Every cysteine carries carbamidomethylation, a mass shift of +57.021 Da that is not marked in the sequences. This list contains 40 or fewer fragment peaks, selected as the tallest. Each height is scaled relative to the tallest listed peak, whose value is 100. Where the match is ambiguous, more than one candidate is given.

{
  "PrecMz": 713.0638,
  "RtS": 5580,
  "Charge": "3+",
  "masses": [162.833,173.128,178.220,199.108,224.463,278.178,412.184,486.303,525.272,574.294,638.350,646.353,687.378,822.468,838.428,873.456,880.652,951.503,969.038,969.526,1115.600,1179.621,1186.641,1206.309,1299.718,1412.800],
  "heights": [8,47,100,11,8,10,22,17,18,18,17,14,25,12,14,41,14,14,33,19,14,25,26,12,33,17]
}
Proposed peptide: TVPEGQIILAK[GG]WLEQAAR - 90%
Mods: a diglycine remnant of ubiquitin on K11
Molecular formula: C96H157N27O28
Monoisotopic mass: 2136.1691 Da
Intensity explained: 50%
Bond coverage: 8 of 17
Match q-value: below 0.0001
Protein: Kinetochore-associated protein 1 (KNTC1, P50748)
Residues: 615-632
Taxon: Homo sapiens
Fragment matches:
m/z 173.13: a(2)
m/z 412.18: int PEGQ
m/z 574.29: y(5)
m/z 638.35: int PEGQII
m/z 687.38: y(6)
m/z 873.46: y(7)
m/z 969.04: y(16)++
m/z 1115.60: y(8)
m/z 1186.64: y(9)
m/z 1299.72: y(10)
m/z 1412.80: y(11)

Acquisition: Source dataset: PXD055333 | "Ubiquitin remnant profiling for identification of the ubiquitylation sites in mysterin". Sampled organism(s): Homo sapiens. Sample conditions: strain: HEK293T; material: cells; genotype: mysterin RING finger and ATPase mutant (H4014N/K2426A/K2775A) overexpression; extract: K-ε-GG ubiquitin remnant peptide enrichment. Protein cleavage by trypsin. The mass spectrometer used was Orbitrap Fusion Lumos, with HCD as the fragmentation method.